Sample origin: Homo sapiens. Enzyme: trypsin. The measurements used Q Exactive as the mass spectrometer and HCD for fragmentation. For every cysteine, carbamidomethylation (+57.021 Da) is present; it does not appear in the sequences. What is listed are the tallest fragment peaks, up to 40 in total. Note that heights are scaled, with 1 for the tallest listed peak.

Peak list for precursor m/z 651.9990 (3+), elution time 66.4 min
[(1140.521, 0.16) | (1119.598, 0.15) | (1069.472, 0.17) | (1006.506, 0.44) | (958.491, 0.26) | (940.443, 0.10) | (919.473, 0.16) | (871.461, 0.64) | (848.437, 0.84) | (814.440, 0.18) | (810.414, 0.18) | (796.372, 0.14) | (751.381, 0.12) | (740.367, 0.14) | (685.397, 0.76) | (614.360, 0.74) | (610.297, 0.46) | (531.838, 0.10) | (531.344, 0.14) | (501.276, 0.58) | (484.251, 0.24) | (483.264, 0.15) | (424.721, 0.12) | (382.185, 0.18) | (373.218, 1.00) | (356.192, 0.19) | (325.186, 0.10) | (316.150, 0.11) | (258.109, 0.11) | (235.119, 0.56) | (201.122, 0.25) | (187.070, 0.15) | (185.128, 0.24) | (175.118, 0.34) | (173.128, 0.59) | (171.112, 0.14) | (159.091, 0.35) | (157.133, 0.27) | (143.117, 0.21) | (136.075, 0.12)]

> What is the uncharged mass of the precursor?
Evaluating 3 × (m/z − 1.00728) gives 1952.975 Da.

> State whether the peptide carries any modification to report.
No, nothing to report.

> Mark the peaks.
- internal AL-CO, 157.133
- immonium W, 159.091
- a_2, 173.128
- y_1, 175.118
- internal AL, 185.128
- internal GE, 187.070
- b_2, 201.122
- internal PH, 235.119
- internal GEA, 258.109
- y_3-NH3, 356.192
- y_3, 373.218
- internal PHF, 382.185
- y_4-H2O, 483.264
- y_4-NH3, 484.251
- y_4, 501.276
- internal PHFLD, 610.297
- y_5, 614.360
- y_6, 685.397
- internal PHFLDW, 796.372
- b_7, 810.414
- y_7, 814.440
- y_8, 871.461
- y_9, 958.491

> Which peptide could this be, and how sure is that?
TVPHFLDWSGEALQPTR (0.99)

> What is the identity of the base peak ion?
The signal at m/z 373.218 corresponds to y_3, namely the last 3 residues (PTR), charge 1+.

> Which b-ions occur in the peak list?
b2 and b7.